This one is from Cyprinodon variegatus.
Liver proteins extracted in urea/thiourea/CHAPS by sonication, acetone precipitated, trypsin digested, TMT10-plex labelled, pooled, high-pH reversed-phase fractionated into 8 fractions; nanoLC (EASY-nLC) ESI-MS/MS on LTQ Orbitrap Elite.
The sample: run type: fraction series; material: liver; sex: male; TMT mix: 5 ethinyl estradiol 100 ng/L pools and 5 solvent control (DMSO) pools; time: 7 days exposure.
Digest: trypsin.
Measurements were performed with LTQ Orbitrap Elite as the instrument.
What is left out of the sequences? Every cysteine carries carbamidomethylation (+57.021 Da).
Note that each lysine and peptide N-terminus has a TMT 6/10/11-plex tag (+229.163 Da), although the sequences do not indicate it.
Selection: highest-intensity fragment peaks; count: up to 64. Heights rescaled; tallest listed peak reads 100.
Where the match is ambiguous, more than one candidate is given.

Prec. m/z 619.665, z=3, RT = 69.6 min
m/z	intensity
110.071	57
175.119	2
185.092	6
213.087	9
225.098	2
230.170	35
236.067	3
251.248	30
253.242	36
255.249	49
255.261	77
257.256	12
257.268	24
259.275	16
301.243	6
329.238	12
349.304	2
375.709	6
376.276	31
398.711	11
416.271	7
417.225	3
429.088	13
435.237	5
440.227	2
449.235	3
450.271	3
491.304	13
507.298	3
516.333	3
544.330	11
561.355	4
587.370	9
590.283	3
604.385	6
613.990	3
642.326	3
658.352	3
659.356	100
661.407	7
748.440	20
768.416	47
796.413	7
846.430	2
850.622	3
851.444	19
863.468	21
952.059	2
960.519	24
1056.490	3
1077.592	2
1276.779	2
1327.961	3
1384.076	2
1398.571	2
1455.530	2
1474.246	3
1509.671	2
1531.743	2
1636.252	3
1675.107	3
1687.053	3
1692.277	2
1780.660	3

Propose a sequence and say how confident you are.
- VSQDHTPDSGLDK | confident, 99%

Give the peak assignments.
- y1, 376.276
- y2, 491.304
- y3, 604.385
- y4, 661.407
- y5, 748.440
- y6, 863.468
- y7, 960.519
- b1, 329.238
- b2, 416.271
- b3, 544.330
- b4, 659.356
- b5, 796.413
- b5++, 398.711
- b6++, 449.235
- b4-NH3, 642.326
- b6-H2O++, 440.227
- b9-NH3++, 590.283
- a1, 301.243
- a3, 516.333
- a5, 768.416
- parent-NH3+++, 613.990
- int(PD-CO), 185.092
- int(PD), 213.087
- imm(H), 110.071
- whole tag, 230.170

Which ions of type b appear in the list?
b1, b2, b3, b4, b5 and b6.

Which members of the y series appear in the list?
y1, y2, y3, y4, y5, y6 and y7.

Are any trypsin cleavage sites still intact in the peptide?
No missed cleavages.

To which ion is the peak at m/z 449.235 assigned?
That peak, m/z 449.235, is b6++: the first 6 residues (VSQDHT), charge 2+.